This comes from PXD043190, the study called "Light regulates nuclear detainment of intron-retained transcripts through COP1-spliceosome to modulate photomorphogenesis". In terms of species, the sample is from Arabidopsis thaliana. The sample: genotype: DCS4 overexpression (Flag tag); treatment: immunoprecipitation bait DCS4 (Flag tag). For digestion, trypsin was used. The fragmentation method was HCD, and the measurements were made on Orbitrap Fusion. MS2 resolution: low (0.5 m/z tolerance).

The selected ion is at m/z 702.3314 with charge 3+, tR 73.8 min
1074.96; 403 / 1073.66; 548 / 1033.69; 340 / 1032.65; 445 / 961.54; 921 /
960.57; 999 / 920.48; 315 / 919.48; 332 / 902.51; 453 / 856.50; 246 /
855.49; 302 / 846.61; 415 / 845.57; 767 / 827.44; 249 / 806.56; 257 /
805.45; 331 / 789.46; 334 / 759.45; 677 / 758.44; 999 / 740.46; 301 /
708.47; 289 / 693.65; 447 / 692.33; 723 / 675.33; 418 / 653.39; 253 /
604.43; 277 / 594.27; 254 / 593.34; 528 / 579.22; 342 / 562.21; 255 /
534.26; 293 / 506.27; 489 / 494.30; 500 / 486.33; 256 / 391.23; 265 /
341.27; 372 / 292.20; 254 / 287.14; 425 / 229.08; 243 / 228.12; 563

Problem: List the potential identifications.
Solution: DGNEYLINLIDSPGHVDFS - 0.99

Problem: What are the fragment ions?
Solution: 287.14 -> b(3), 562.21 -> b(5)-NH3, 579.22 -> b(5), 604.43 -> y(5), 692.33 -> b(6), 758.44 -> y(7), 805.45 -> b(7), 827.44 -> y(8)-H2O, 845.57 -> y(8) or y(15)²⁺, 919.48 -> b(8), 960.57 -> y(9), 1032.65 -> b(9), 1033.69 -> b(9) iso1, 1073.66 -> y(10)

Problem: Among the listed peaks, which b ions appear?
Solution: b3, b5, b6, b7, b8 and b9.

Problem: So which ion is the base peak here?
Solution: The peak at m/z 758.44 is y(7): the last 7 residues (PGHVDFS), charge 1+.

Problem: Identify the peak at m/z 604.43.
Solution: The identity of the m/z 604.43 peak is y(5): the last 5 residues (HVDFS), charge 1+.

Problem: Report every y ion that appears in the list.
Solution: y5, y7, y9 and y10.